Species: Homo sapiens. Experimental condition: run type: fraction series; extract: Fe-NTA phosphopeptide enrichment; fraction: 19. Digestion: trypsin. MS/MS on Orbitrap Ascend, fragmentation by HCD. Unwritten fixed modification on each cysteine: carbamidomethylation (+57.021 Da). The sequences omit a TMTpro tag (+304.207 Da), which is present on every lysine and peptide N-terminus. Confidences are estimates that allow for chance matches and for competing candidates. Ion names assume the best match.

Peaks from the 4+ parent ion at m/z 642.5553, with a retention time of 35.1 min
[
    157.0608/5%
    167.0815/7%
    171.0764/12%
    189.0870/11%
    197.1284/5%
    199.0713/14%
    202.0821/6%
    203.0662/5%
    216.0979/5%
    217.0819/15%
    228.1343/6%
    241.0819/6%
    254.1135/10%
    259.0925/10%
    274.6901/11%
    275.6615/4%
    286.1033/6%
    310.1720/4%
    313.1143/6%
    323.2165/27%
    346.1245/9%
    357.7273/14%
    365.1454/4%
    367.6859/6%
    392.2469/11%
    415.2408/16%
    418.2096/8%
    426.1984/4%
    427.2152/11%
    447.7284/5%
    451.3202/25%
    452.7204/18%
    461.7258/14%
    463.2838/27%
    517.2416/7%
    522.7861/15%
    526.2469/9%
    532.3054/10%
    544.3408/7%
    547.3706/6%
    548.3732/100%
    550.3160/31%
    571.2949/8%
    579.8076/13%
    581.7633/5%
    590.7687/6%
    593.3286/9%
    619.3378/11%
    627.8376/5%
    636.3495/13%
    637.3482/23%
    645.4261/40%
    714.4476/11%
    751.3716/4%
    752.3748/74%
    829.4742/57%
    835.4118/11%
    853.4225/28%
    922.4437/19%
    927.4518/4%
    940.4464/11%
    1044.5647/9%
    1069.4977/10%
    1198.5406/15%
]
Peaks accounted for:
451.3202: y1
548.3732: y2
274.6901: y2^2
645.4261: y3
323.2165: y3^2
927.4518: y5
392.2469: b1
463.2838: b2
550.3160: b3
637.3482: b4
752.3748: b5
853.4225: b6
940.4464: b7
1069.4977: b8
1198.5406: b9
714.4476: y4-98
357.7273: y4-98^2
829.4742: y5-98
415.2408: y5-98^2
1044.5647: y7-98
522.7861: y7-98^2
579.8076: y8-98^2
636.3495: y9-98^2
532.3054: b3-18
619.3378: b4-18
835.4118: b6-18
922.4437: b7-18
171.0764: internal TS-18
189.0870: internal TS
199.0713: internal DT-18
202.0821: internal NS
203.0662: internal SD
216.0979: internal SQ
217.0819: internal DT
228.1343: internal LN
241.0819: internal EE-18
259.0925: internal EE
346.1245: internal SEE
Peptide call: SASSDTSEELNSQDS(ph)PPK
How sure: 0.99
Close rivals: nothing close
Formula: C90[13C]14H170N23[15N]4O45P | Calculated monoisotopic mass: 2566.1933 Da | Precursor error: -0.5 ppm | Matched intensity: 80% | Cleavages seen: 13 of 17 | Source protein: Na(+)/H(+) exchange regulatory cofactor NHE-RF1 (NHERF1, O14745) | Protein positions: 288-305 | Observed mass: 2566.192 Da | Order taken from the database: L10-Q13, D14-S15